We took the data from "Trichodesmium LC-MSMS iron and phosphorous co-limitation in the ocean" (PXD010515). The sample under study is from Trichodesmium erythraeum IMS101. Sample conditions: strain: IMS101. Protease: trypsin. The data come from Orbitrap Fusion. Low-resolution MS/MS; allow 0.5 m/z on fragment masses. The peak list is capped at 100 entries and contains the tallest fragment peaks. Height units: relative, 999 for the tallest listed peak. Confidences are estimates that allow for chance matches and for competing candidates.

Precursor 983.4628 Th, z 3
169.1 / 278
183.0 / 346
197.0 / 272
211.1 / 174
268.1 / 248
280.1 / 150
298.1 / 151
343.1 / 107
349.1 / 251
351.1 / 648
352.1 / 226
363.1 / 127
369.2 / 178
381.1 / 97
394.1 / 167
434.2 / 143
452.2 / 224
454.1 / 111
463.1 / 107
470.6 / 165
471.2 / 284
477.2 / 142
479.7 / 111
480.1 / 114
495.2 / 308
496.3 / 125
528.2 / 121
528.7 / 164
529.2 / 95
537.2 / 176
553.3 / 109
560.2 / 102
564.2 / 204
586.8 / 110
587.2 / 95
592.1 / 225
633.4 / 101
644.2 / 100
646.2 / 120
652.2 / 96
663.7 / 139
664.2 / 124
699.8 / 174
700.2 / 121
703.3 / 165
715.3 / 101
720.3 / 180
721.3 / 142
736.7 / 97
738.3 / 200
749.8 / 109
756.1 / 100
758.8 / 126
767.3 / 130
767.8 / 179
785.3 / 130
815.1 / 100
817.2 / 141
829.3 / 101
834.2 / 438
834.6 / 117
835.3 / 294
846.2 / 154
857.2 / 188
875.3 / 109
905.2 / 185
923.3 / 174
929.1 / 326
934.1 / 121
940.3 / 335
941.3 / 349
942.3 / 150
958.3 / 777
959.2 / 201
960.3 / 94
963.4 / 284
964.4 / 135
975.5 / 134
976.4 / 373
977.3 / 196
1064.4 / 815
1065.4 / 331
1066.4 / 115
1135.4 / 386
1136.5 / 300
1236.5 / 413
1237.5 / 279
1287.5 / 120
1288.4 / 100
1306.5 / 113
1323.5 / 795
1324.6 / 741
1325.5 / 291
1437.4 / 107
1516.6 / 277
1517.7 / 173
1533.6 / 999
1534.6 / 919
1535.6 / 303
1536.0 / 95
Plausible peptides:
1) EPANTSSSTTPVATAPISTATENQENSSR 99%
Modifications: none
Formula: C118H194N36O52
Mass error: +0.8 ppm
Share of listed intensity explained: 49%
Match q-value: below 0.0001
Species: Trichodesmium erythraeum
Precursor neutral mass: 2947.367 Da
Annotation:
298.1,b3
349.1,y3
394.1,b4-H2O
463.1,y4
495.2,b5-H2O
496.3,b5-H2O isotope
592.1,y5
663.7,b14-H2O²⁺
720.3,y6
767.8,y14²⁺
834.2,y7
875.3,b9
958.3,b10-H2O
959.2,b10-H2O isotope
963.4,y8
964.4,y8 isotope
976.4,b10
977.3,b10 isotope
1064.4,y9
1065.4,y9 isotope
1135.4,y10
1136.5,y10 isotope
1236.5,y11
1237.5,y11 isotope
1306.5,y12-NH3
1323.5,y12
1324.6,y12 isotope
1516.6,y14-NH3
1517.7,y14-NH3 isotope
1533.6,y14
1534.6,y14 isotope